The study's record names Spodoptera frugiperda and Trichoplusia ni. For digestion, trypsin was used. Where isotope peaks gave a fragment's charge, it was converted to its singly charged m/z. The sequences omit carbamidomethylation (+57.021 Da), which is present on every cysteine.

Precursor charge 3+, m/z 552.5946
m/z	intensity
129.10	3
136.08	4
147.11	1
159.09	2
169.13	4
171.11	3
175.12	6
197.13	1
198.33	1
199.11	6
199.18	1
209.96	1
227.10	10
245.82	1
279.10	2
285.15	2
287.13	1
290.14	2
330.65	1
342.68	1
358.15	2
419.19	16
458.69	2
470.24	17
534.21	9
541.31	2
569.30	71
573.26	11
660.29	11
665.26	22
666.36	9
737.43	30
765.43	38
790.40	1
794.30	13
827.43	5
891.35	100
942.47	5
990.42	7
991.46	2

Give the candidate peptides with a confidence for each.
RSPEVPVPEMN[+0.9840]EDR
How sure: very high, 99%

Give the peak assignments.
- internal-VP-CO, 169.13
- y1, 175.12
- internal-VP, 197.13
- internal-PE-CO, 199.11
- internal-PE, 227.10
- b5^2, 285.15
- y2, 290.14
- y3, 419.19
- b4, 470.24
- y4, 534.21
- b5, 569.30
- y5, 665.26
- b6, 666.36
- a7, 737.43
- b7, 765.43
- y6, 794.30
- y7, 891.35
- y8, 990.42

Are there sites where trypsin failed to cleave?
1, on the C-terminal side of R1.